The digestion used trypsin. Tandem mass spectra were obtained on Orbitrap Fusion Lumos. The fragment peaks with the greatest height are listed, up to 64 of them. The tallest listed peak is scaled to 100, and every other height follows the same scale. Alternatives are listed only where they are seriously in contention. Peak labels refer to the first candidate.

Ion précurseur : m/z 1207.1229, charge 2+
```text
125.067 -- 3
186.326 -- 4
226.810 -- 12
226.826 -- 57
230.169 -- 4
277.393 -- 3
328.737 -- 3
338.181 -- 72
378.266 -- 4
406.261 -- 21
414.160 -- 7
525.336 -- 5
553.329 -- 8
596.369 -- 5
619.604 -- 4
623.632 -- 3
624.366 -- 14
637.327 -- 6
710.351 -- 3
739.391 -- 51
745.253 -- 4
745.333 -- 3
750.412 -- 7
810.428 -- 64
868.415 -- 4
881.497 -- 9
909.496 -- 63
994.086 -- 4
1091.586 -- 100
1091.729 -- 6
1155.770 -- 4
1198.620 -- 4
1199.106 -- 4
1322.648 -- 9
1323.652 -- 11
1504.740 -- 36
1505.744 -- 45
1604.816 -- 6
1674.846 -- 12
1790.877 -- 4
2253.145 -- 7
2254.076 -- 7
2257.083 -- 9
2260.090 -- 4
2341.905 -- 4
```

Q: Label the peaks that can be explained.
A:
y2: 338.181
y5: 637.327
y6: 750.412
y9: 1091.586
y13: 1504.740
y15: 1674.846
b1: 406.261
b2: 553.329
b3: 624.366
b4: 739.391
b5: 810.428
b6: 909.496
b10: 1322.648
a1: 378.266
a2: 525.336
a3: 596.369
a6: 881.497
int(PNSD): 414.160
b10 M+1: 1323.652
y13 M+1: 1505.744

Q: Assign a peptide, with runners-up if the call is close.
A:
1. [TMTpro]-TFADAVPNSDPLMILADYR	very strong, 99%